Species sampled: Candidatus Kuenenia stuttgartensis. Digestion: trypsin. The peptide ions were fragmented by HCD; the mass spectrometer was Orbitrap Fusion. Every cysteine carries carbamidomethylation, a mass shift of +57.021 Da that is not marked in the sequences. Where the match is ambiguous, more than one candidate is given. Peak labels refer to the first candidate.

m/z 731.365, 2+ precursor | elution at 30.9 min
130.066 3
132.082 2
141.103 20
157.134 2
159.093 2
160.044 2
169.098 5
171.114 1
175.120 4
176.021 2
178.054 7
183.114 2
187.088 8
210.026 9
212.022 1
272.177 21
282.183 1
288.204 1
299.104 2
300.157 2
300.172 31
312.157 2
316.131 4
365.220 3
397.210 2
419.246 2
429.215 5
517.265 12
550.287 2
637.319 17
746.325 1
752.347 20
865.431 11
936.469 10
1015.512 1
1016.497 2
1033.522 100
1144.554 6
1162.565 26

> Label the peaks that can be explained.
175.12 -> y1, 288.20 -> y2, 419.25 -> y3, 550.29 -> y4, 637.32 -> y5, 752.35 -> y6, 865.43 -> y7, 936.47 -> y8, 1033.52 -> y9, 517.27 -> y9++, 1162.57 -> y10, 300.17 -> b2, 429.22 -> b3, 1015.51 -> y9-H2O, 1016.50 -> y9-NH3, 1144.55 -> y10-H2O, 272.18 -> a2, 141.10 -> internal-PA-CO, 169.10 -> internal-PA, 282.18 -> internal-PAI, 300.16 -> internal-AID, 316.13 -> internal-WE, 397.21 -> internal-PAID, 159.09 -> imm(W)

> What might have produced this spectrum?
LWEPAIDSMMIR
Posterior probability: 99%

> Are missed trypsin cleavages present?
No, none.